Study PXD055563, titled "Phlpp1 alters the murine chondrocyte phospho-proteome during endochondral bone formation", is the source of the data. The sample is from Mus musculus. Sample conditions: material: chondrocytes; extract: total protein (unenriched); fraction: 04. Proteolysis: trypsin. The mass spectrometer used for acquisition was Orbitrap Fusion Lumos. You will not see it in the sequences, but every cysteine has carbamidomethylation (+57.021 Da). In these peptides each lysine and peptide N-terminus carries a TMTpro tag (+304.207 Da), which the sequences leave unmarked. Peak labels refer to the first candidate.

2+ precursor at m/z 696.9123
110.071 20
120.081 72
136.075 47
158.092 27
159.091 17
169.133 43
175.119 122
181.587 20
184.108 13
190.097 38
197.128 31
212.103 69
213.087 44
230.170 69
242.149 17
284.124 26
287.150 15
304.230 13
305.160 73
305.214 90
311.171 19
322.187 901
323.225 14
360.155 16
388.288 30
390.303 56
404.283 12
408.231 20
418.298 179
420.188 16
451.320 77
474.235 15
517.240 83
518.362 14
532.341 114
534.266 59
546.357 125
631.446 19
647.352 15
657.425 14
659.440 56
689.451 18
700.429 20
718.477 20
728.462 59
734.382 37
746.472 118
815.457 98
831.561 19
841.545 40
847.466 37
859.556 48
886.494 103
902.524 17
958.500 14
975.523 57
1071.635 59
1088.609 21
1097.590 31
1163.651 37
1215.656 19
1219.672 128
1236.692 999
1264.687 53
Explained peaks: 175.119 [y1 +R] | 322.187 [y2 +F] | 534.266 [y4 +PD] | 647.352 [y5 +L] | 734.382 [y6 +S] | 847.466 [y7 +L] | 975.523 [y8 +Q] | 418.298 [b1 +L] | 546.357 [b2 +Q] | 659.440 [b3 +L] | 746.472 [b4 +S] | 859.556 [b5 +L] | 1071.635 [b7 +PD] | 158.092 [y1-NH3] | 305.160 [y2-NH3] | 420.188 [y3-NH3] | 517.240 [y4-NH3] | 958.500 [y8-NH3] | 728.462 [b4-H2O] | 841.545 [b5-H2O] | 390.303 [a1] | 518.362 [a2] | 631.446 [a3] | 718.477 [a4] | 831.561 [a5] | 213.087 [internal PD] | 242.149 [internal QL] | 360.155 [internal PDF] | 120.081 [Imm-F] | 305.214 [intact tag]
Hits:
* LQLSLPDFR (99%)
Mods: only the fixed ones | Calculated monoisotopic mass: 1391.8097 Da | Error: +0.2 ppm | Share of listed intensity explained: 52% | Cleavages seen: 7 of 8 | Observed mass: 1391.810 Da